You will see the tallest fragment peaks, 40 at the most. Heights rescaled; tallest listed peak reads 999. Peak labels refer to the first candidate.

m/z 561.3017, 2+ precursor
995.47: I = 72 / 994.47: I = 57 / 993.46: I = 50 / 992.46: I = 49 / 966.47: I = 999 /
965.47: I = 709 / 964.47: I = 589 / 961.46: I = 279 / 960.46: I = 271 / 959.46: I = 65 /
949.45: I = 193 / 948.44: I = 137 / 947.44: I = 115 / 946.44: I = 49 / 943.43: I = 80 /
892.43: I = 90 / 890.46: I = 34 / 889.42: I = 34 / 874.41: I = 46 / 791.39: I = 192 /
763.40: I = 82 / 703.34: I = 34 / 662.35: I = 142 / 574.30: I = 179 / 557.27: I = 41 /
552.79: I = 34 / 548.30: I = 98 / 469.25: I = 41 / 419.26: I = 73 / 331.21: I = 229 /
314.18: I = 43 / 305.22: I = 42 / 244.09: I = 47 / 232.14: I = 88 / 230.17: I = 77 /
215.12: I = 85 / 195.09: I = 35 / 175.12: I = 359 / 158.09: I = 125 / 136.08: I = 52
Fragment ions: 175.12 y1 | 232.14 y2 | 331.21 y3 | 574.30 y5 | 703.34 y6 | 419.26 b1 | 548.30 b2 | 662.35 b3 | 791.39 b4 | 890.46 b5 | 158.09 y1-NH3 | 215.12 y2-NH3 | 314.18 y3-NH3 | 557.27 y5-NH3 | 763.40 a4 | 552.79 precursor-NH3²⁺ | 305.22 tag ion
Leading candidate: (tmtpro)-NENEVGR
Assignment confidence: 99%
Modifications: a TMTpro tag on the N-terminus; Theoretical neutral mass: 1120.5797 Da; Intensity explained: 31%; Bonds covered: 6 of 6; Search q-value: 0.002; Protein's organism: Mus musculus; Observed mass: 1120.589 Da

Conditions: Biological source: Mus musculus. Conditions of this sample: run type: fraction series; material: hippocampus; fraction: 13. Digestion enzyme: trypsin. Acquired on Orbitrap Exploris 480 with HCD.